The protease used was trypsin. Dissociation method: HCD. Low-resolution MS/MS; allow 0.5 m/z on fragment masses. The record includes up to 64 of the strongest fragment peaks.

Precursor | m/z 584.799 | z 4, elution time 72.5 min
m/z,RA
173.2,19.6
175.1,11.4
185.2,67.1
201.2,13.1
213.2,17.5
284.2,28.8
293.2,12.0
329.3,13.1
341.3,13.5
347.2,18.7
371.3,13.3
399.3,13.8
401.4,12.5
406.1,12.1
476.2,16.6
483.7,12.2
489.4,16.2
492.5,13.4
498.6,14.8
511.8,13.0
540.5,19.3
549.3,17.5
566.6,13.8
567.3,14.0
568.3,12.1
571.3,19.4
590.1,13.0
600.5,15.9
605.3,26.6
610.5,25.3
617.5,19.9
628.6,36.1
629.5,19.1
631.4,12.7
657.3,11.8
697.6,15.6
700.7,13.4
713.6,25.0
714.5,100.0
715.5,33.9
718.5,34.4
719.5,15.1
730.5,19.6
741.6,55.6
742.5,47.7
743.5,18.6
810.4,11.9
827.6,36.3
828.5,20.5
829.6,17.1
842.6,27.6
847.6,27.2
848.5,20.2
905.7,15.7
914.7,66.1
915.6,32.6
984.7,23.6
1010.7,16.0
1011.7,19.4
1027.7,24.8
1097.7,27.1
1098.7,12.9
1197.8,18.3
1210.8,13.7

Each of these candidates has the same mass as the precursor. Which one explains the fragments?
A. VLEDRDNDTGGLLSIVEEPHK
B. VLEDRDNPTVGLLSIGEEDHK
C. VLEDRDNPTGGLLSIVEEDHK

The answer is B. Matched fragment ions of the b and y series: 6 for A, 13 for B and 10 for C.

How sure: 0.99
Labelled peaks: 714.5 [y6], 185.2 [a2], 914.7 [y8], 827.6 [y7], 715.5 [y6 isotope], 915.6 [y8 isotope], 284.2 [y2], 842.6 [b7], 1027.7 [y9], 828.5 [y7 isotope], 1197.8 [y11], 1010.7 [y9-NH3], 399.3 [y3], 329.3 [y5++], 590.1 [b11-H2O++], 657.3 [y5]